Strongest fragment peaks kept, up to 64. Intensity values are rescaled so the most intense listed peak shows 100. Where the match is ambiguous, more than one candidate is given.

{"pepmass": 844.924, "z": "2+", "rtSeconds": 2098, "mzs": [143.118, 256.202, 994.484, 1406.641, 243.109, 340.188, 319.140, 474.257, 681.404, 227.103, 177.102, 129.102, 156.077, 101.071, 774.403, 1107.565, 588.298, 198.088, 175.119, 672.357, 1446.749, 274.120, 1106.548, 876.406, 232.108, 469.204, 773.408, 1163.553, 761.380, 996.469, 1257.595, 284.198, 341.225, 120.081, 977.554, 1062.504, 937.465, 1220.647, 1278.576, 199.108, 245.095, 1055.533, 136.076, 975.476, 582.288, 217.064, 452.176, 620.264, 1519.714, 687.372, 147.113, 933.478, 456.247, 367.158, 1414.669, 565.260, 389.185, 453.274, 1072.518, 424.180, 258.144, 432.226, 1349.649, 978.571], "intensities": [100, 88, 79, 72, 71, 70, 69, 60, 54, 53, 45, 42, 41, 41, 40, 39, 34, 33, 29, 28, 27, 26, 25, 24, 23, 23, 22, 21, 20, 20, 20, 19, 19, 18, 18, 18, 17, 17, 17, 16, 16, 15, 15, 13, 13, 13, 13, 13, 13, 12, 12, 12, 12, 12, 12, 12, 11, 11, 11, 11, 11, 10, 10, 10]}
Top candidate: [+57.0215]-ANPELLGYSVNPTEK
Estimated probability: 0.50
Peak assignments:
- a1, 101.071
- y1-H2O, 129.102
- Y immonium, 136.076
- y1, 147.113
- b2, 243.109
- y2-H2O, 258.144
- internal LLG, 284.198
- internal PEL, 340.188
- b4-NH3, 452.176
- internal PELL, 453.274
- y4-H2O, 456.247
- b4, 469.204
- y4, 474.257
- b5-NH3, 565.260
- b5, 582.288
- y5, 588.298
- y6, 687.372
- y7, 774.403
- y8, 937.465
- y9, 994.484
- y10, 1107.565
- y11, 1220.647
- y13, 1446.749

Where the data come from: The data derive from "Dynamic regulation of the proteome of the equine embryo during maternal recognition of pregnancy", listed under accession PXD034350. Source species: Equus caballus. The sample: material: embryo (conceptus). Digestion: trypsin. Fragment spectra were generated by HCD and measured on Q Exactive HF.